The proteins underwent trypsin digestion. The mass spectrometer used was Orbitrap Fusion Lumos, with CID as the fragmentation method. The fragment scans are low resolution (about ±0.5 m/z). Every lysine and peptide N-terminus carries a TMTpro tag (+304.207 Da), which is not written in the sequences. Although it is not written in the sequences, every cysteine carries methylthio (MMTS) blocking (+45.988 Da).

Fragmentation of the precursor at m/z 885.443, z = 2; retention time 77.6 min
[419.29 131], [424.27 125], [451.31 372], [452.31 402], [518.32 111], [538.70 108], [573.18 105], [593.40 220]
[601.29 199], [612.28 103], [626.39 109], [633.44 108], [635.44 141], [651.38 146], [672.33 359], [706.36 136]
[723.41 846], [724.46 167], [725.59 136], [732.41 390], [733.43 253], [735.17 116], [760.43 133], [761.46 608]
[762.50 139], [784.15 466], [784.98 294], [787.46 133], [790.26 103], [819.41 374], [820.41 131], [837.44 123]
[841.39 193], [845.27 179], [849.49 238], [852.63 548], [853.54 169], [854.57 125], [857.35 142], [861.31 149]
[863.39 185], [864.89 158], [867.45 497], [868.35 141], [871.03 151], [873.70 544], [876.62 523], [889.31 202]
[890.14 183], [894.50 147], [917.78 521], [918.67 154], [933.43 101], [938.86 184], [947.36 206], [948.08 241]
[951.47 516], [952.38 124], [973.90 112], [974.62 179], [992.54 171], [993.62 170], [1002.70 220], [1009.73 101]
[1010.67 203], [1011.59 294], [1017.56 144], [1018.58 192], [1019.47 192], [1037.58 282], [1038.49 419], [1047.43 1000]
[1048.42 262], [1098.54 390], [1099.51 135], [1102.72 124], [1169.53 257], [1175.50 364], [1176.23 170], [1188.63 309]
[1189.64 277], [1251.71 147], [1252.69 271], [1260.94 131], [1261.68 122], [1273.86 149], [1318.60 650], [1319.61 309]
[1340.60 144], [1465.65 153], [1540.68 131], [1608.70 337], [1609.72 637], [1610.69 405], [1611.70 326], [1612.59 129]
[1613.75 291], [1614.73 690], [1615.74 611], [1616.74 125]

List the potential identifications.
FCAFGGNPPVTGPR (0.99)

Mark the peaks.
1047.43 [b7], 723.41 [y7], 1318.60 [y13], 876.62 [precursor-H2O(2+)], 951.47 [y10], 452.31 [b1], 1098.54 [y11], 819.41 [b4], 672.33 [b3], 1319.61 [y13+i], 1048.42 [b7+i], 1169.53 [y12], 601.29 [b2], 724.46 [y7+i], 894.50 [y9], 1340.60 [b10], 706.36 [y7-NH3], 1099.51 [y11+i], 419.29 [y8(2+)], 424.27 [a1], 952.38 [y10+i], 837.44 [y8], 626.39 [y6], 933.43 [b6]